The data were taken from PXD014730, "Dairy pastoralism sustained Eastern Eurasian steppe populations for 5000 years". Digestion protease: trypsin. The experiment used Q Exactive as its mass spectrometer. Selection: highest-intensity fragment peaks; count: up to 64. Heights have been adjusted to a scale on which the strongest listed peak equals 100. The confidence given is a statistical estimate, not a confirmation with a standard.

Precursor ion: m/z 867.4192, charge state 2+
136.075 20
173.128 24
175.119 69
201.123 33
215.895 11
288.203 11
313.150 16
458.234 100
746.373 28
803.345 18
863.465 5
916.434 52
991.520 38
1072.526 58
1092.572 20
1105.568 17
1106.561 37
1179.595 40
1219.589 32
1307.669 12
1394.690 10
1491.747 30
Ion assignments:
| m/z | ion |
|---|---|
| 458.234 | y4 |
| 175.119 | y1 |
| 1072.526 | y10 |
| 916.434 | y8 |
| 201.123 | b2 |
| 1219.589 | y11 |
| 173.128 | a2 |
| 803.345 | y7 |
Top hit: SLADQFGVIETDPADR
Confidence: probable
Molecular formula: C74H116N20O28 | Theoretical neutral mass: 1732.8268 Da | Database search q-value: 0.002
Likely also present: AAVPSGASTGAFEAVELR (2+), giving y2 288.203, y7 863.465, y9 991.520, y10 1092.572, y11 1179.595, y14 1394.690, y15 1491.747